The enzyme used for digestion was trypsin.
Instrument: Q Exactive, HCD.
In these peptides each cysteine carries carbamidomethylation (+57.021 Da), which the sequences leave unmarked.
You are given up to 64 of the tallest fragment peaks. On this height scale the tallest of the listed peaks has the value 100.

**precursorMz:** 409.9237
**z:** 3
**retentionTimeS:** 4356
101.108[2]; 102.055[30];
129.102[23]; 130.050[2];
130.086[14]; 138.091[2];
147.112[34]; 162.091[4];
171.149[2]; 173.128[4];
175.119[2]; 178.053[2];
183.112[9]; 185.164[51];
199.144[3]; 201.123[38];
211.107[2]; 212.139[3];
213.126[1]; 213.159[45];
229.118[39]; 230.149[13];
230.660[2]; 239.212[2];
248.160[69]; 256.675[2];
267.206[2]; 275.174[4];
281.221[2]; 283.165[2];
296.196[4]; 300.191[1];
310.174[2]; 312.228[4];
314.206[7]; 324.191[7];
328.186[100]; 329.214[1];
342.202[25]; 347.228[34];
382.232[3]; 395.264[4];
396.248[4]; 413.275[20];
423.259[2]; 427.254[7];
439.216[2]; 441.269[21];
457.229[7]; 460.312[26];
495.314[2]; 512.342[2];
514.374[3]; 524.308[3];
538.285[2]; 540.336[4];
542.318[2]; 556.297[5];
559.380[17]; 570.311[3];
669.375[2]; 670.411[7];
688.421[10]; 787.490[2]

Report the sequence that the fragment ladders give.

The precursor ion at m/z 409.9237 carries charge 3+, so its neutral mass is 1226.749 Da.

With water plus a proton (19.018) as the starting point, the y ladder from the C-terminus reads:
y1 147.112: +128.094 = K
y2 248.160: +101.048 = T
y3 347.228: +99.068 = V
y4 460.312: +113.084 = L/I
y5 559.380: +99.068 = V
y6 688.421: +129.041 = E
y7 787.490: +99.069 = V
From the last y ion to the intact peptide (MH+): 440.27 = residues not identified by this step

b series, N-terminal end first, starting from the mass of a proton (1.007):
b2 213.159: +212.152 = a gap that fits L/I + V (order open)
b3 328.186: +115.027 = D
b4 441.269: +113.083 = L/I
b5 540.336: +99.067 = V
b6 669.375: +129.039 = E

Result: <212.152>DLVEVLVTK, incomplete where a mass is shown. Each L may be isoleucine.

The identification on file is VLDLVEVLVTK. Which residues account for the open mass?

212.152 Da is VL, whose residues add up to 212.152.
Peptide mass: 1226.749 Da (calculated).

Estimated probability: 99%
Assigned peaks: 328.186 b3, 248.160 y2, 185.164 a2, 213.159 b2, 229.118 internal LD, 201.123 internal VT, 147.112 y1, 347.228 y3, 102.055 imm(E), 460.312 y4, 342.202 internal LDL, 129.102 y1-H2O, 441.269 b4, 413.275 a4, 559.380 y5, 130.086 y1-NH3, 230.149 y2-H2O, 688.421 y6, 183.112 internal VT-H2O, 457.229 internal DLVE, 670.411 y6-H2O, 314.206 internal LVT, 173.128 internal VT-CO, 540.336 b5, 312.228 internal VLV, 296.196 internal LVT-H2O, 669.375 b6, 423.259 b4-H2O, 512.342 a5, 787.490 y7, 101.108 imm(K), 310.174 b3-H2O, 230.660 y4 2+, 329.214 y3-H2O, 300.191 a3